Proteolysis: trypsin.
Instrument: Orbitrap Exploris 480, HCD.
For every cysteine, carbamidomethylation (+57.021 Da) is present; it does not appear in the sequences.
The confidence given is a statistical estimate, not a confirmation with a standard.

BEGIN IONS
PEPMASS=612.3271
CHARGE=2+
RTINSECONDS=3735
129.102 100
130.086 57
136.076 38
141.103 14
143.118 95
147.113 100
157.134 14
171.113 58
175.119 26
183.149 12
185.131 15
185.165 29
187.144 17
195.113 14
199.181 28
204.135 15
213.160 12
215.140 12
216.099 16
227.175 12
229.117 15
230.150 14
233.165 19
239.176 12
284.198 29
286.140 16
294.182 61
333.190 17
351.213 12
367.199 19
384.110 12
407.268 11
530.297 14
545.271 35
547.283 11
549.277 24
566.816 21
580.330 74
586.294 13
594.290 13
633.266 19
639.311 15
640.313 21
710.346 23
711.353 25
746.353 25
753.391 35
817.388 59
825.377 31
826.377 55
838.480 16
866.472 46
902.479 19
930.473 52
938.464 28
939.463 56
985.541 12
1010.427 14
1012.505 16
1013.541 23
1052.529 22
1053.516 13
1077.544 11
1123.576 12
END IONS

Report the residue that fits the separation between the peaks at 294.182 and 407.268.
The separation is 113.086, consistent with leucine or isoleucine (L/I) at residue mass 113.084.

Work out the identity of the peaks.
- 147.113: y1 +K
- 294.182: y2 +F
- 407.268: y3 +L
- 633.266: b5
- 746.353: b6 +I
- 817.388: b7 +A
- 930.473: b8 +L
- 1077.544: b9 +F
- 129.102: y1-18
- 130.086: y1-17
- 530.297: y9-17^2+
- 753.391: b7-64
- 866.472: b8-64
- 1013.541: b9-64
- 902.479: a8
- 580.330: precursor-64^2+

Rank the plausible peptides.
{"M(ox)REEAIALFK": "99%"}
Likely also present: VAILDAGSQYGK [z=2] - b2 171.113, y2 204.135, b3 284.198, y3 367.199, y6 639.311, y7 710.346, y8 825.377, y9 938.464